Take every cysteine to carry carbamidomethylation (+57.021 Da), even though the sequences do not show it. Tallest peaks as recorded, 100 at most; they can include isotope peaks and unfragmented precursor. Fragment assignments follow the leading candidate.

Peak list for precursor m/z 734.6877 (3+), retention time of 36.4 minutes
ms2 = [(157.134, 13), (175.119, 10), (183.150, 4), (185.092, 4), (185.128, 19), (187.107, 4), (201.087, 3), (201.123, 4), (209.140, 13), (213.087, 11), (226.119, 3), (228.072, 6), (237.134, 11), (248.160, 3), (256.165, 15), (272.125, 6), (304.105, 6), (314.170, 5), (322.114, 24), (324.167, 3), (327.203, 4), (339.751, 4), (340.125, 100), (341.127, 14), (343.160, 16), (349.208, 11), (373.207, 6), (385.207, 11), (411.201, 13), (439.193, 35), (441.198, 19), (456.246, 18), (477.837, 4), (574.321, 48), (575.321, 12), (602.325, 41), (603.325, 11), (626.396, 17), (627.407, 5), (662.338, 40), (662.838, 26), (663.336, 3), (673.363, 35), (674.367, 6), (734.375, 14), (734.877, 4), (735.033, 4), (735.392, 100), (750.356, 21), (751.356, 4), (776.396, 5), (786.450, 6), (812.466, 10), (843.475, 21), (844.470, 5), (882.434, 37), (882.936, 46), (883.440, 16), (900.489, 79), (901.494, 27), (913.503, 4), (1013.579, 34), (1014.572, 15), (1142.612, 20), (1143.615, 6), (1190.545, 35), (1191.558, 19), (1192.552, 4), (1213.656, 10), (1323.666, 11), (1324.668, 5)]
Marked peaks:
y2+	248.160
y3+	349.208
y5+	574.321
y11+	1323.666
y11++	662.338
y13++	776.396
y15++	882.434
b3+	340.125
b4+	439.193
b3-H2O+	322.114
a4+	411.201
internal SHV	324.167
internal PDID	441.198
internal PAYRFD	750.356
b3+ isotope	341.127
y5+ isotope	575.321
y11++ isotope	662.838
y11++ 2nd isotope	663.336
internal PAYRFD isotope	751.356
y15++ isotope	882.936
y15++ 2nd isotope	883.440
y11+ isotope	1324.668
Likeliest peptide: DSHVPDIDPAYRFDPQTTK
P(correct): 0.90
Modifications: none; Calculated mass: 2201.0389 Da; Explained intensity: 41%; Bond coverage: 7 of 18; Taxon: Caulobacter vibrioides

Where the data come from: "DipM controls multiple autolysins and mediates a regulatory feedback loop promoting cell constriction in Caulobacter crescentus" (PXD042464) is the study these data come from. Sample species: Caulobacter vibrioides. Proteolysis was carried out with trypsin. Fragmentation: HCD; instrument: Q Exactive Plus.